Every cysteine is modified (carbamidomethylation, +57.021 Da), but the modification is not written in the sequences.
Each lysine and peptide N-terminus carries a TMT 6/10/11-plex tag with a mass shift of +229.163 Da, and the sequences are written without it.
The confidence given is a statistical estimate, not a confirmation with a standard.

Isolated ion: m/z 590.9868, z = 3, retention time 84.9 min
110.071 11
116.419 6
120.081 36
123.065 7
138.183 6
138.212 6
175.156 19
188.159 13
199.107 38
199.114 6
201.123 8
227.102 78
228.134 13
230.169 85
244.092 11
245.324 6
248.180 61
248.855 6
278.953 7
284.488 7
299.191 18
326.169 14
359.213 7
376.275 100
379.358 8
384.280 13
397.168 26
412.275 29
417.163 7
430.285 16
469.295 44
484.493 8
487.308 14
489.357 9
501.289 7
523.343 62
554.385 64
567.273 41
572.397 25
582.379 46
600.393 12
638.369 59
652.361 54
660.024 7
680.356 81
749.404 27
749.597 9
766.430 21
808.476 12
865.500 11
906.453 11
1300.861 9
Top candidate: S(ph)IGIPEVQDFK 99%
Chemical formula: C72[13C]8H130N15[15N]2O25P; Calculated monoisotopic mass: 1769.9370 Da; Mass error: +0.9 ppm; Matched intensity: 69%; Protein: Microtubule-actin cross-linking factor 1, isoforms 6/7 (MACF1, O94854); Position in protein: 200-210; Species: Homo sapiens; Neutral mass: 1769.939 Da; Residues whose order the peaks leave open: I2-G3, P5-E6
Marked peaks: 376.275 (y1+) | 523.343 (y2+) | 638.369 (y3+) | 766.430 (y4+) | 865.500 (y5+) | 397.168 (b1+) | 567.273 (b3+) | 680.356 (b4+) | 906.453 (b6+) | 749.404 (y4-NH3+) | 412.275 (b2-H3PO4+) | 469.295 (b3-H3PO4+) | 582.379 (b4-H3PO4+) | 808.476 (b6-H3PO4+) | 652.361 (a4+) | 199.107 (int(PE-CO)) | 227.102 (int(PE)) | 228.134 (int(VQ)) | 244.092 (int(QD)) | 326.169 (int(PEV)) | 120.081 (immonium F) | 230.169 (whole tag)

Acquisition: Organism: Homo sapiens. Experimental condition: strain: KKU-213; material: biliary tract cancer cells; extract: IMAC phosphopeptide enrichment. The protease here was trypsin. Run on Q Exactive.